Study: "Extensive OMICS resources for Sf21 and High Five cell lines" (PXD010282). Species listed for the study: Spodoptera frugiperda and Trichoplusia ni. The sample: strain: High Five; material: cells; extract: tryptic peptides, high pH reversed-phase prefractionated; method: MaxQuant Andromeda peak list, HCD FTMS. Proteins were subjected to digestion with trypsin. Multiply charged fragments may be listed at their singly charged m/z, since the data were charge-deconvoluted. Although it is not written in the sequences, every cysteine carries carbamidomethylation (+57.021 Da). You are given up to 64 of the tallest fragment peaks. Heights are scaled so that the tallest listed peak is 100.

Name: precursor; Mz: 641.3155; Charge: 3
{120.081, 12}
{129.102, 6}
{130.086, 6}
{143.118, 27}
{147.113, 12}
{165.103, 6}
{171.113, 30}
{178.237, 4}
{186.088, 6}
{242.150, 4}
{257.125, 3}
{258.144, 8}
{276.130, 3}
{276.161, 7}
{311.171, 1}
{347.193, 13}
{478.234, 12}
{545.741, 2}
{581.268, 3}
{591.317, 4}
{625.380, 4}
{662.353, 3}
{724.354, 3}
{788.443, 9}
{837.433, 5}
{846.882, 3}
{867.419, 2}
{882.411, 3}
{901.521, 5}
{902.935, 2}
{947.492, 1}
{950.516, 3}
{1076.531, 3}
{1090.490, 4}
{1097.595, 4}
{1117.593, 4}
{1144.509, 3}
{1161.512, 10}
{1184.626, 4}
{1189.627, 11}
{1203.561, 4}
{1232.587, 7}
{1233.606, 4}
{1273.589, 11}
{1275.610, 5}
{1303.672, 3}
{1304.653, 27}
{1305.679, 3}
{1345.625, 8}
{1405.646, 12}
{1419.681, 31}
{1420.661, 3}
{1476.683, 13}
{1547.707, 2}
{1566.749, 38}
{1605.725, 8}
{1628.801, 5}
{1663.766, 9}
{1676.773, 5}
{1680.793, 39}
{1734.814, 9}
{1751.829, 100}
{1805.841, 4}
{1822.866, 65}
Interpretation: VAANFDDIEREAIMAEK (prob. 0.99)
Mods: none | Calculated monoisotopic mass: 1920.9251 Da | Mass error: -0.2 ppm | From protein: ADP-ribosylation factor GTPase-activating protein 3 (LOC113500324, A0A7E5W8B3) | Residues: 215-231 | Neutral mass: 1920.925 Da | Stretches of unproven order: I8-E9, R10-E11, A15-E16
Annotated peaks:
y1	147.113
y3	347.193
y4	478.234
y5	591.317
y6	662.353
y8	947.492
y10	1189.627
y11	1304.653
y12	1419.681
y13	1566.749
y14	1680.793
y15	1751.829
y16	1822.866
b2	171.113
b3	242.150
y1-H2O	129.102
y1-NH3	130.086
y2-H2O	258.144
y14-NH3	1663.766
y15-NH3	1734.814
y15-H2O++	867.419
y16-NH3	1805.841
y16-H2O++	902.935
a2	143.118
AN internal	186.088
AAN internal	257.125
imm F	120.081